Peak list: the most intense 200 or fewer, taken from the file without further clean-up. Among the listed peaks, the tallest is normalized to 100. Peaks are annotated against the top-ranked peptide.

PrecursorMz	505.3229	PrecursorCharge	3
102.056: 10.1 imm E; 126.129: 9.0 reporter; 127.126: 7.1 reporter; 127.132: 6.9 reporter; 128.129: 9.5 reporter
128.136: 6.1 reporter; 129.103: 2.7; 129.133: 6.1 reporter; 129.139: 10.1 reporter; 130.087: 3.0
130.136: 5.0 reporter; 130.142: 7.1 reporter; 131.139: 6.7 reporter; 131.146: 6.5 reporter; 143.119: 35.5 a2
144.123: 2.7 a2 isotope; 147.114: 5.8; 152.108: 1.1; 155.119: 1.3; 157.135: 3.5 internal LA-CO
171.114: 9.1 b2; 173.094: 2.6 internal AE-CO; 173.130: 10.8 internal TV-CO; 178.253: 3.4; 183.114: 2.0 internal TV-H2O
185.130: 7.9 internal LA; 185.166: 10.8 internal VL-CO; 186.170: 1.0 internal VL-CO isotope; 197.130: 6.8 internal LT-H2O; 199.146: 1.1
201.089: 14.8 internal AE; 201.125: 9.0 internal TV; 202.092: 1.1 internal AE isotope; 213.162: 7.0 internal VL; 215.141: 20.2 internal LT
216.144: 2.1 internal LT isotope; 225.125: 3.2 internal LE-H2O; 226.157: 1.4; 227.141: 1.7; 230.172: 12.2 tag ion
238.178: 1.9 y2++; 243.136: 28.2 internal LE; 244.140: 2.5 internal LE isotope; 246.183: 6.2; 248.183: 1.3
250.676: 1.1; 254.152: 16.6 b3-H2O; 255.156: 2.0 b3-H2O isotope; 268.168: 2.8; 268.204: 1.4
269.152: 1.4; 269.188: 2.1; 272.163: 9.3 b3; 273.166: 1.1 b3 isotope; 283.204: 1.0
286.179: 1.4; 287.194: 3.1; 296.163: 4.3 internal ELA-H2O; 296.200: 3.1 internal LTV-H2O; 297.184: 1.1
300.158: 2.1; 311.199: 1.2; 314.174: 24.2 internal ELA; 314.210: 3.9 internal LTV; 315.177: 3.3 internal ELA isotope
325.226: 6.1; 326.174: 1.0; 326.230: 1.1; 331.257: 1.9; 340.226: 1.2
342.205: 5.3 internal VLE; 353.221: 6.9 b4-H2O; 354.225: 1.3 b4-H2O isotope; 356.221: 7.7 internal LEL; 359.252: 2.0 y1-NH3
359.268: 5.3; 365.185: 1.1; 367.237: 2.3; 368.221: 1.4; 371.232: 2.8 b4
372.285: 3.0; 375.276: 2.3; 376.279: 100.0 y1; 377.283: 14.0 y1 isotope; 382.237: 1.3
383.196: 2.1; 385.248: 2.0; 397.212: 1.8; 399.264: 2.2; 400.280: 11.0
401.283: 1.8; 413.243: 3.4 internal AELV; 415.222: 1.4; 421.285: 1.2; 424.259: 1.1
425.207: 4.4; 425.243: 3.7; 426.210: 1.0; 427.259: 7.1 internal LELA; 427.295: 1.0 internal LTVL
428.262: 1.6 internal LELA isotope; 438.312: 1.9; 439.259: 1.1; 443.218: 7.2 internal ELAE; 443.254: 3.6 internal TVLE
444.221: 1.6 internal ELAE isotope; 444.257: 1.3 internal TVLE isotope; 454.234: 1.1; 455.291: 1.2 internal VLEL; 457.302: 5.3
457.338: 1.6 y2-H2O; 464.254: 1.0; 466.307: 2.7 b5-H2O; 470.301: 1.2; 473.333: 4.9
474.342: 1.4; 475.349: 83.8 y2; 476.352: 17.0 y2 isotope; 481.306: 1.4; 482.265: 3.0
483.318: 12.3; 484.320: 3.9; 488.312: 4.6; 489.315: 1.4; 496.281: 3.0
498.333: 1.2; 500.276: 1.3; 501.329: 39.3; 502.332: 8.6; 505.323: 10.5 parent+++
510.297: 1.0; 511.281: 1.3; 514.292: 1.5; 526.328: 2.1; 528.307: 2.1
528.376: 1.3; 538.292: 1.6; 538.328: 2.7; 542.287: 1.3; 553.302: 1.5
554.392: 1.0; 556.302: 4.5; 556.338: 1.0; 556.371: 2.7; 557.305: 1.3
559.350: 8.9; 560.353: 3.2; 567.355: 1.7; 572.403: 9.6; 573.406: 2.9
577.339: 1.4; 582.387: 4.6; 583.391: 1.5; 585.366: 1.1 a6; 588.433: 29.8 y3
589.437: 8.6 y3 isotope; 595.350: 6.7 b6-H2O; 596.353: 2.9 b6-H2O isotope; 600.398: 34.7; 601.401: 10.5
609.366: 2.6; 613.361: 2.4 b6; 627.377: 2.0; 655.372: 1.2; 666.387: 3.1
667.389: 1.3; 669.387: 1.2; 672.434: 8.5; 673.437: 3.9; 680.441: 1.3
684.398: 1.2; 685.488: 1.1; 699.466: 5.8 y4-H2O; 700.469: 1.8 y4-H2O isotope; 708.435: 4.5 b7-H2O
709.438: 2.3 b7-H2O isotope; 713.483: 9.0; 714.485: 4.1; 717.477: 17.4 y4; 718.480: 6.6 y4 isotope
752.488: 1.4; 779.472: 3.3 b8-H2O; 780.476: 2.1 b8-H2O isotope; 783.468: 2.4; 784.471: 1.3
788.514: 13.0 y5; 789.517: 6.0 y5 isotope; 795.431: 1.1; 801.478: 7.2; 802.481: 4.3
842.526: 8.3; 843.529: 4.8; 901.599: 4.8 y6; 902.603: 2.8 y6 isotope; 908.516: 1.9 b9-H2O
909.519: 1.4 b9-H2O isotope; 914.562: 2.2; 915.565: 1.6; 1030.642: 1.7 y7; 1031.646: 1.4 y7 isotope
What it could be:
1) GLTVLELAELVK[+229.1629] | 99%
Mods: a TMT 6/10/11-plex tag on K12
Molecular formula: C67[13C]4H125N14[15N]O20
Matched intensity: 66%
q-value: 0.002
Protein match: Large ribosomal subunit protein bL12 (rplL, B8G1V3)
Residues: 13-24
Order taken from the database: G1-L2

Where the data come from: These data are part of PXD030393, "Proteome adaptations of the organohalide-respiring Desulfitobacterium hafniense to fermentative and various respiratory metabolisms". Organism: Desulfitobacterium hafniense DCB-2. The sample: strain: DCB-2; material: cells; extract: OFF-Gel peptide fraction; fraction: 02. enzyme=trypsin. Instrument: Orbitrap Fusion Lumos, HCD.